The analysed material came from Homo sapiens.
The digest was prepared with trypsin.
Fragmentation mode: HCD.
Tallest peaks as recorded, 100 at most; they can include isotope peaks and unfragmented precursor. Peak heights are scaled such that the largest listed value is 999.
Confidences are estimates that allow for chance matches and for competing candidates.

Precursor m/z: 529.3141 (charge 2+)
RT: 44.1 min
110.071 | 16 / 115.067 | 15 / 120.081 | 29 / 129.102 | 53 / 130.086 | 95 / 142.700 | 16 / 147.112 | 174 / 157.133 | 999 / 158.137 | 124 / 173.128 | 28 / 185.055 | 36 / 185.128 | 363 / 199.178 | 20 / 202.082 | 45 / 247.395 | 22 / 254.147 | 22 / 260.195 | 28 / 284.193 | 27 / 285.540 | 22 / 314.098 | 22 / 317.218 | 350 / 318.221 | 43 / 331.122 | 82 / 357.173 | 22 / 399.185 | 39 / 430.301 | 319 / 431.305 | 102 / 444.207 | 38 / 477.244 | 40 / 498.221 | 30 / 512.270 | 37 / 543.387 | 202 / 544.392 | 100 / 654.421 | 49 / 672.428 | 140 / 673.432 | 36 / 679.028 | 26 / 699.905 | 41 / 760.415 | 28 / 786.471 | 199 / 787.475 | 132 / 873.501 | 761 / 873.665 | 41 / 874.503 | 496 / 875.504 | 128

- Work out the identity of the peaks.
  a2 at 157.133, y8 at 873.501, y8 13C at 874.503, b2 at 185.128, y3 at 317.218, y4 at 430.301, y5 at 543.387, y7 at 786.471, y1 at 147.112, y6 at 672.428, y7 13C at 787.475, y8 13C2 at 875.504, a2 13C at 158.137, y4 13C at 431.305, y5 13C at 544.392, y1-NH3 at 130.086, int(SNE) at 331.122, y1-H2O at 129.102, y6-H2O at 654.421, int(SN) at 202.082, y3 13C at 318.221, int(LSNE) at 444.207, y6 13C at 673.432, b5-NH3 at 498.221, y2 at 260.195, b3-H2O at 254.147

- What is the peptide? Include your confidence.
  * ALSNEILGLK - firm

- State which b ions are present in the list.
  b2.